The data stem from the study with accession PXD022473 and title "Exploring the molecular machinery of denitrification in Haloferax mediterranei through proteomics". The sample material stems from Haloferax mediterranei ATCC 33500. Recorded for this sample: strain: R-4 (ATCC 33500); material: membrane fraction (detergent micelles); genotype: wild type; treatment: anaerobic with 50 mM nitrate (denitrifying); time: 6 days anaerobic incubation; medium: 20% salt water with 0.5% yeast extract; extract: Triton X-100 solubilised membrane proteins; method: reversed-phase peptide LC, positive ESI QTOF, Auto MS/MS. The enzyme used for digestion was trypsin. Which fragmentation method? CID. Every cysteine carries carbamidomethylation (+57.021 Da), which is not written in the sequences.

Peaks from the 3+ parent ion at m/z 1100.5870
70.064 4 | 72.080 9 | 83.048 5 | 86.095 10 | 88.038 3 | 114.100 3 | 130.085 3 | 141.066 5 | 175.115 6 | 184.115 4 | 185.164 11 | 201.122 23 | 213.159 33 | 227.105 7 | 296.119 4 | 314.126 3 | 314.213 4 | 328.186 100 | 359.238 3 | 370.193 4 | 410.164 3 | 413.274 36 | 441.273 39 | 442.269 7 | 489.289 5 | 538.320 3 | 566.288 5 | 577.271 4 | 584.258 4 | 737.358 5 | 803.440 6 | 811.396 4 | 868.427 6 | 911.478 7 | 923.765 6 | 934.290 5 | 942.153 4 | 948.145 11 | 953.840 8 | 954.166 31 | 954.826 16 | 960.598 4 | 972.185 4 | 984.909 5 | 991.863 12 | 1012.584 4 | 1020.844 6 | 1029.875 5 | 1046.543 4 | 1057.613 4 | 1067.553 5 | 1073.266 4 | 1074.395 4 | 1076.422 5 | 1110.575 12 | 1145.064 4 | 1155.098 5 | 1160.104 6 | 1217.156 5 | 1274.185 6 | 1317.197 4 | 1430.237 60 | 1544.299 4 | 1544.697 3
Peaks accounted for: 175.115 y1 | 359.238 y3 | 1012.584 y10 | 1046.543 y20^2 | 1110.575 y21^2 | 1160.104 y22^2 | 1317.197 y25^2 | 1430.237 y27^2 | 1544.299 y29^2 | 1067.553 y30^3 | 213.159 b2 | 328.186 b3 | 441.273 b4 | 538.320 b5 | 868.427 b8 | 185.164 a2 | 413.274 a4 | 201.122 internal TV | 70.064 Imm-P | 72.080 Imm-V | 86.095 Imm-L/I | 88.038 Imm-D
Peptide: VLDIPESNLVQATVESQHVDLGPSLDLAALR, highly likely, 90%
Modified residues: none
Molecular formula: C144H239N39O49
Theoretical neutral mass: 3298.7409 Da
Error: -0.5 ppm
Taxon: Haloferax mediterranei
Precursor neutral mass: 3298.739 Da
Stretches of unproven order: S7-N8, A12-L21, G22-A28, A29-L30